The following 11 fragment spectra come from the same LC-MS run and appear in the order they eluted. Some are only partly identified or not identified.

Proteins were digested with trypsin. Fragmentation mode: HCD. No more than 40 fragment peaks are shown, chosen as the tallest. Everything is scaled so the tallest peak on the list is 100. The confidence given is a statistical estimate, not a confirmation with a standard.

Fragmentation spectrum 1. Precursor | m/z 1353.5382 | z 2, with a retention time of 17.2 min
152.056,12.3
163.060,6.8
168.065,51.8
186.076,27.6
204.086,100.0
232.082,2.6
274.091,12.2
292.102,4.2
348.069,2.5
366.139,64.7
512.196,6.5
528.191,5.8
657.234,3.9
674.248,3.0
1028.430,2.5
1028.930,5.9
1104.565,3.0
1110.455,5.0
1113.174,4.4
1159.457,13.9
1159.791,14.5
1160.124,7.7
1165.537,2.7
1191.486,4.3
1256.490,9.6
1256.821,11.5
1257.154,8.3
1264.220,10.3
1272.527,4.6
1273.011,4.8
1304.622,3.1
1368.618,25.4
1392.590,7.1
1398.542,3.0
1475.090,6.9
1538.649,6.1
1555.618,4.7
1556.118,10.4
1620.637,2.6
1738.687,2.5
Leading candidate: no peptide assigned

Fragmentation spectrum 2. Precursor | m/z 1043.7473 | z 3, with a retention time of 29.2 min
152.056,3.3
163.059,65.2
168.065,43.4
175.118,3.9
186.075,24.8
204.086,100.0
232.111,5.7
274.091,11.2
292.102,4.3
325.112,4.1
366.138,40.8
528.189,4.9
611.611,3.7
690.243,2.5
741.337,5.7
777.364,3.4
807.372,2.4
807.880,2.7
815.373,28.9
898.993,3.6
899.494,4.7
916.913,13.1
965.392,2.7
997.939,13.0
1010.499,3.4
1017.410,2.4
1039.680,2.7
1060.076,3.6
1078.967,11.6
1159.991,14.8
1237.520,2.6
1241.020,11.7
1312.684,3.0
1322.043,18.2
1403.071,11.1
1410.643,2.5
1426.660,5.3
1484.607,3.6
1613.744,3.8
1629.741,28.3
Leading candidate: no reliable match

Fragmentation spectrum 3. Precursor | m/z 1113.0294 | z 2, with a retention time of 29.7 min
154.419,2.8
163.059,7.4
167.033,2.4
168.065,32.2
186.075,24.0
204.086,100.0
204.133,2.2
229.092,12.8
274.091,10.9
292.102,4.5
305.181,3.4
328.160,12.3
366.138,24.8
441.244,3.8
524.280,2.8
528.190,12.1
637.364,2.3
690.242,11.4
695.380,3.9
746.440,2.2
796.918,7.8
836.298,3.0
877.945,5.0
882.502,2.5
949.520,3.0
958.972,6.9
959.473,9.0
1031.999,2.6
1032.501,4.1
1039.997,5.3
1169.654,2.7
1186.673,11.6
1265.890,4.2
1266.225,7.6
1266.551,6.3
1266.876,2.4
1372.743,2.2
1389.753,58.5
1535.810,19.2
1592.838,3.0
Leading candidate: NNVITLNITGK, glycosylated (about 1038 Da of glycan, composition uncertain)
P(correct): 0.90
Peak annotations:
204.133 → y2
305.181 → y3
746.440 → y7
229.092 → b2
328.160 → b3
441.244 → b4
882.502 → b8
524.280 → b5-H2O
637.364 → b6-H2O
168.065 → HexNAc-2H2O
186.075 → HexNAc-H2O
204.086 → HexNAc
366.138 → HexHexNAc
528.190 → Hex2HexNAc
695.380 → Y1 2+
796.918 → Y2 2+
877.945 → Y3 2+
958.972 → Y4 2+
1039.997 → Y5 2+
1186.673 → Y0
1389.753 → Y1
1535.810 → Y1+Fuc
1592.838 → Y2
959.473 → Y4 2+ M+1

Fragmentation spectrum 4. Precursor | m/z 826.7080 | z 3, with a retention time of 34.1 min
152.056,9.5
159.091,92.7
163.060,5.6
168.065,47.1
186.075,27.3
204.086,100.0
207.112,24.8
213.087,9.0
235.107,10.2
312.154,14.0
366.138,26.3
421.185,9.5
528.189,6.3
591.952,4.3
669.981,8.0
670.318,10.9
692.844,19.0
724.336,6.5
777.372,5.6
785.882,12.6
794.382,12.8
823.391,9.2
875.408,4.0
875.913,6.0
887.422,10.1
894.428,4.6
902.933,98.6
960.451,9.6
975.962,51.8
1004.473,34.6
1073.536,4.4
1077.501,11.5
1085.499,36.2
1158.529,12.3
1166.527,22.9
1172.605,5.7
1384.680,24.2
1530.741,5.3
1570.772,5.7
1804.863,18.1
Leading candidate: AYWPDVIHSFPN[Glycan:HexNAc2Hex2Fuc1]R
P(correct): 0.90
Order not shown by the fragments: P4-R13
Peak annotations:
1530.741 → y12
235.107 → b2
421.185 → b3
207.112 → a2
168.065 → HexNAc-2H2O
186.075 → HexNAc-H2O
204.086 → HexNAc
366.138 → HexHexNAc
528.189 → Hex2HexNAc
669.981 → Y2 3+
902.933 → Y1 2+
975.962 → Y1+Fuc 2+
1004.473 → Y2 2+
1077.501 → Y2+Fuc 2+
1085.499 → Y3 2+
1166.527 → Y4 2+
1804.863 → Y1
213.087 → PD internal
312.154 → PDV internal
159.091 → immonium W
670.318 → Y2 3+ M+1

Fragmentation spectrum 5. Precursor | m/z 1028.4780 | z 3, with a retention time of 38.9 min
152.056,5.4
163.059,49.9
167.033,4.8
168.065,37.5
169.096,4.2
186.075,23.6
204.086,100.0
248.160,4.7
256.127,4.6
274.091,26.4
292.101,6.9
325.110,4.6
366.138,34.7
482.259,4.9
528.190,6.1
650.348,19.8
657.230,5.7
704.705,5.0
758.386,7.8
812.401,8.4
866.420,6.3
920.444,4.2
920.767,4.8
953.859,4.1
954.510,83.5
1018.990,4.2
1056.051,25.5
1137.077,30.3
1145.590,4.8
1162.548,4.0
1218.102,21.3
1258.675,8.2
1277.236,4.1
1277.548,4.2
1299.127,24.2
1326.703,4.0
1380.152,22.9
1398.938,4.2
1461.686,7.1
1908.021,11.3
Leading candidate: ARLNWTSLLPASFTK, glycosylated (about 1378 Da of glycan, composition uncertain)
P(correct): 0.90
Peak annotations:
248.160 → y2
482.259 → y4
650.348 → y6
812.401 → b7-NH3
168.065 → HexNAc-2H2O
186.075 → HexNAc-H2O
204.086 → HexNAc
366.138 → HexHexNAc
528.190 → Hex2HexNAc
758.386 → Y3 3+
866.420 → Y5 3+
954.510 → Y1 2+
1056.051 → Y2 2+
1137.077 → Y3 2+
1218.102 → Y4 2+
1299.127 → Y5 2+
1908.021 → Y1
169.096 → PA internal
256.127 → PAS internal

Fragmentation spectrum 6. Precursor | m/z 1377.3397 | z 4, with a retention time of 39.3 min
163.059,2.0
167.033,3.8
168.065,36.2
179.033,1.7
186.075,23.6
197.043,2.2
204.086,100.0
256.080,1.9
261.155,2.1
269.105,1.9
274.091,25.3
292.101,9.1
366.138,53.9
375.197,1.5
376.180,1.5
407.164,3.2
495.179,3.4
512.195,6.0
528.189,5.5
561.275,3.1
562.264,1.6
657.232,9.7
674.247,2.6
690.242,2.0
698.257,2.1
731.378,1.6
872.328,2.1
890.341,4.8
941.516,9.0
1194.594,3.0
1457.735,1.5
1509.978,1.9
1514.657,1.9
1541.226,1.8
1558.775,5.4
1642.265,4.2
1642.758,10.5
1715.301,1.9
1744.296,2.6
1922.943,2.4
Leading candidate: unassigned

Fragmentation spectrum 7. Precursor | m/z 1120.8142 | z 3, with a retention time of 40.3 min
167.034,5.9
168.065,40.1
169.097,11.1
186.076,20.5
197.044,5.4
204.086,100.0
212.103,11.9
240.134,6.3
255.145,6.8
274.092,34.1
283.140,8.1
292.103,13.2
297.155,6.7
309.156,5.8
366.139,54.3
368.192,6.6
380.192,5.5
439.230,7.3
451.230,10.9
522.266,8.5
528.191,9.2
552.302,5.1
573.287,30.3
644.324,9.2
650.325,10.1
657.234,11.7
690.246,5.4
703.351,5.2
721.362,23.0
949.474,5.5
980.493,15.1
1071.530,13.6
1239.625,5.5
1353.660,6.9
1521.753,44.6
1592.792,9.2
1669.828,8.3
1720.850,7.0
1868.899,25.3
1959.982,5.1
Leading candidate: no reliable match

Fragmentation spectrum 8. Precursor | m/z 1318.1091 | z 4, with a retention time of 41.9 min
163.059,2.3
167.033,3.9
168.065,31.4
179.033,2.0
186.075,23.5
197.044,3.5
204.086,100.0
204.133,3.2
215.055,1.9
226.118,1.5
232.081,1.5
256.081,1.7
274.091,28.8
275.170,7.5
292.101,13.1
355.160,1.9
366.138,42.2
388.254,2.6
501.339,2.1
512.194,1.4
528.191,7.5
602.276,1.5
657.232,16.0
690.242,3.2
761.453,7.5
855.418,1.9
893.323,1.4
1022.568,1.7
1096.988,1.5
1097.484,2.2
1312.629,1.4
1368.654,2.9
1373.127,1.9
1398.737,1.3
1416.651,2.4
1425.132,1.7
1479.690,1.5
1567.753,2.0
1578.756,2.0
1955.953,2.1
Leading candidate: no peptide assigned

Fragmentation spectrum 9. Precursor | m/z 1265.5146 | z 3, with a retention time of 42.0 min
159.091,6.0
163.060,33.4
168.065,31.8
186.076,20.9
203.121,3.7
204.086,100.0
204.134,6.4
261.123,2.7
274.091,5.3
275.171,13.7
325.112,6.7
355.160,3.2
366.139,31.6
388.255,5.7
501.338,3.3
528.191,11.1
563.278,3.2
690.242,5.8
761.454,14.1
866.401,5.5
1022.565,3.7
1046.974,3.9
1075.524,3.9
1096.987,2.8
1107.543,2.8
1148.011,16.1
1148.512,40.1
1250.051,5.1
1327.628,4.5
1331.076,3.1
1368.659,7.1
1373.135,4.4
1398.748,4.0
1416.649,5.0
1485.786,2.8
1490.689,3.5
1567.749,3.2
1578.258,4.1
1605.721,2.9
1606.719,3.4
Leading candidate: none found

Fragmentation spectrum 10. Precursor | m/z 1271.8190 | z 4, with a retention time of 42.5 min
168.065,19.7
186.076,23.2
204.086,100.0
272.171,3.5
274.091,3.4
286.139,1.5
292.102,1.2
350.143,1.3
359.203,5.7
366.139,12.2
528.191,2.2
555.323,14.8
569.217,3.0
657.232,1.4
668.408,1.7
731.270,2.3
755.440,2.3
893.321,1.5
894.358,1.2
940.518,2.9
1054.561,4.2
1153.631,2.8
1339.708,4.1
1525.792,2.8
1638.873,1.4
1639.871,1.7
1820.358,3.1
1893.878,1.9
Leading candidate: not identified

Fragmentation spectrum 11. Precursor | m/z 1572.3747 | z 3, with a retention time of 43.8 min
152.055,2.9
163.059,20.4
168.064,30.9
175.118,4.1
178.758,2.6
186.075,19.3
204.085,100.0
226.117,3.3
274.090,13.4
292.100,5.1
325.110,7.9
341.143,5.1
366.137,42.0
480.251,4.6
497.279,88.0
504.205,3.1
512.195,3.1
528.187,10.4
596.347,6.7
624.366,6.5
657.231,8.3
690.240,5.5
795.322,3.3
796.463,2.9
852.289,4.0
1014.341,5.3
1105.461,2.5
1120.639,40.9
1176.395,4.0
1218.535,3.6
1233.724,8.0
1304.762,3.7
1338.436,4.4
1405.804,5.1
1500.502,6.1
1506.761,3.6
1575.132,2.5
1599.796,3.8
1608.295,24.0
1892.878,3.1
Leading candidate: YPQDYQFYIQNFTALPLNTVVPPQR, glycosylated (about 1703 Da of glycan, composition uncertain)
P(correct): 0.90
Peak annotations:
175.118 → y1
497.279 → y4
596.347 → y5
796.463 → y7
1120.639 → y10
1233.724 → y11
1304.762 → y12
1405.804 → y13
504.205 → b4
795.322 → b6
1105.461 → b8
1218.535 → b9
1892.878 → b15
480.251 → y4-NH3
168.064 → HexNAc-2H2O
186.075 → HexNAc-H2O
204.085 → HexNAc
366.137 → HexHexNAc
528.187 → Hex2HexNAc
1506.761 → Y0 2+
1608.295 → Y1 2+
226.117 → PQ internal
341.143 → PQD internal
624.366 → PLNTVV internal